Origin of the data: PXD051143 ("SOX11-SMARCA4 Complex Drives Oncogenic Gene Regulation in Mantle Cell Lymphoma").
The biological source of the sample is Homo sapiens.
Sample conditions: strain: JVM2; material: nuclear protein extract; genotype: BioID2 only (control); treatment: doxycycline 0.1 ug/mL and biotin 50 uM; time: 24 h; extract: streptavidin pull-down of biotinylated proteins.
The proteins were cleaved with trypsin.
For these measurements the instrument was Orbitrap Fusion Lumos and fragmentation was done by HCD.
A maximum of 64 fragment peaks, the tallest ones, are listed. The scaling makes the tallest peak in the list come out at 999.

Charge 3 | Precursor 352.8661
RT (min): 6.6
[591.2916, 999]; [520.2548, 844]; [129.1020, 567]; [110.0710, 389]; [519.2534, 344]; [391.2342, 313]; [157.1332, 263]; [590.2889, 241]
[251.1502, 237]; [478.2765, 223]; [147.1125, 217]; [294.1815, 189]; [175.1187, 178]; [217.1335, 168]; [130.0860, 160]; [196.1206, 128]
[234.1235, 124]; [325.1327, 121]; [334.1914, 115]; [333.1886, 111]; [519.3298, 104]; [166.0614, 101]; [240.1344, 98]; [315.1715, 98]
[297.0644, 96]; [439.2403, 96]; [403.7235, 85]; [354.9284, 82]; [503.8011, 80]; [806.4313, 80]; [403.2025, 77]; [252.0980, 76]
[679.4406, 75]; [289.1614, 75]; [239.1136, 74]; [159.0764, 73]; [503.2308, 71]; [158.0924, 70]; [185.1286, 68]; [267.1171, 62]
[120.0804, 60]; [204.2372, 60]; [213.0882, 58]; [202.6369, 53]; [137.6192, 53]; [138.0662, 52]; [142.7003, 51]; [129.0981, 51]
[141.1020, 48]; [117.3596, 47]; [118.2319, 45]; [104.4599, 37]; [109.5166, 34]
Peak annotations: b5-H2O at 520.2548, y1-H2O at 129.1020, imm. H at 110.0710, y3 at 391.2342, b2 at 251.1502, y1 at 147.1125, y2 at 294.1815, y1-NH3 at 130.0860, y3++ at 196.1206, b3-H2O at 334.1914, y4 at 519.3298, y8+++ at 315.1715, y7++ at 403.7235, imm. F at 120.0804
Sequence: LHTGEKPFK
Confidence: 99%
Runners-up: none in contention
Elemental formula: C49H77N13O13
Error: +0.1 ppm
Cleavages seen: 6 of 8
Precursor neutral mass: 1055.576 Da
Order not fixed by the main ion series: T3-E5